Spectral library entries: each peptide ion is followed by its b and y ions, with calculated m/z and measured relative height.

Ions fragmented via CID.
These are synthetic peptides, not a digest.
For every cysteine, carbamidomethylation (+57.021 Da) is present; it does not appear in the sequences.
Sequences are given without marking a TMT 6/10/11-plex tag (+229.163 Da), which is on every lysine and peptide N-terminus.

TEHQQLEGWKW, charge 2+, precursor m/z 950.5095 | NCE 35
848.465;1000 = b10^2+
805.456;520 = y4
1095.563;420 = b7
853.437;250 = b5
934.498;220 = y5
1440.759;220 = y9
562.355;200 = y2
460.260;190 = b2
1047.583;190 = y6
725.378;170 = b4
1175.641;160 = y7
748.434;150 = y3
1303.700;140 = y8
597.319;130 = b3
966.521;130 = b6
1338.664;130 = b9
1152.585;80 = b8
720.883;50 = y9^2+
1569.801;50 = y10
331.218;40 = b1
785.404;30 = y10^2+
576.796;10 = b8^2+
669.836;10 = b9^2+

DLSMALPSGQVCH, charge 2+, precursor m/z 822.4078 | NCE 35
860.475;1000 = b6
784.341;709 = y7
747.391;655 = b5
1488.739;255 = b12
1328.708;200 = b11
345.197;164 = b1
676.354;164 = b4
1229.640;164 = b10
1044.560;109 = b8
545.313;91 = b3
687.288;91 = y6
897.425;91 = y8
316.107;73 = y2
600.256;73 = y5
957.528;73 = b7
968.462;73 = y9
415.176;55 = y3
458.281;55 = b2
650.313;55 = y12^2+
1099.502;55 = y10
1101.581;55 = b9
1186.534;55 = y11
1299.618;55 = y12
593.771;36 = y11^2+
543.234;18 = y4

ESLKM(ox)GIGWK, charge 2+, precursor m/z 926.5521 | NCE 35
916.587;1000 = b4
747.449;927 = y9^2+
619.377;780 = y3
376.276;756 = y1
789.482;537 = y5
1233.728;390 = b7
1476.828;342 = b9
562.355;293 = y2
1493.891;293 = y9
738.918;244 = b9^2+
1063.622;219 = b5
559.329;195 = b3
936.517;195 = y6
1293.775;195 = y7
359.213;146 = b1
1290.749;146 = b8
617.367;98 = b7^2+
732.461;98 = y4
703.933;73 = y8^2+
1120.644;73 = b6
446.245;49 = b2
560.825;49 = b6^2+
645.878;49 = b8^2+
647.391;24 = y7^2+
1406.859;24 = y8

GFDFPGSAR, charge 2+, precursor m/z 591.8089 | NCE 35
549.287;1000 = b3
634.331;940 = y6
696.355;150 = b4
434.260;50 = b2
487.262;50 = y5
1008.499;50 = b8
749.358;40 = y7
850.430;40 = b6
390.210;30 = y4
937.462;30 = b7
175.119;20 = y1
793.408;20 = b5
896.426;20 = y8
287.192;10 = b1

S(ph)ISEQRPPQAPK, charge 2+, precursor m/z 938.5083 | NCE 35
866.530;1000 = y6
1010.487;510 = b6
473.328;410 = y2
1150.689;300 = y8
740.428;220 = y11^2+
1403.688;210 = b10
544.366;200 = y3
376.276;120 = y1
1022.631;120 = y7
1279.732;120 = y9
1366.764;120 = y10
575.848;110 = y8^2+
854.386;110 = b5
726.327;90 = b4
1479.848;90 = y11
702.348;80 = b10^2+
1332.651;60 = b9
640.370;50 = y9^2+
397.169;40 = b1
666.829;30 = b9^2+
672.424;30 = y4
769.477;30 = y5
433.768;20 = y6^2+
511.819;20 = y7^2+
554.273;20 = b7^2+
602.800;20 = b8^2+
683.886;20 = y10^2+
1500.741;20 = b11
1107.540;10 = b7